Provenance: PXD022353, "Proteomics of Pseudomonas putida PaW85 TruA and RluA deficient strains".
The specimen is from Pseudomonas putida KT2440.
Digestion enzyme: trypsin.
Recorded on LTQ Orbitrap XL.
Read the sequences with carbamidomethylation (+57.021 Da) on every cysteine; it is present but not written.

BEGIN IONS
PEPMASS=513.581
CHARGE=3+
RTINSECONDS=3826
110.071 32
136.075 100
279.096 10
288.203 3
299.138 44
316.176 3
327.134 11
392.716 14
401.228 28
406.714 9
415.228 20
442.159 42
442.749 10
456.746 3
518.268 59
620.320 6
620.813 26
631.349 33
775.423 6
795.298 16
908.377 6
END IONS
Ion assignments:
- imm(H), 110.071
- y6^2, 316.176
- y8-NH3^2, 392.716
- y8^2, 401.228
- y5, 518.268
- y6, 631.349
- b9, 795.298
- b10, 908.377
Peptide call: GHDAGNADGIIGANTR, 90%
Monoisotopic mass: 1537.7233 Da
Backbone bonds with an ion: 4 of 15
Organism: Pseudomonas putida
Measured neutral mass: 1537.721 Da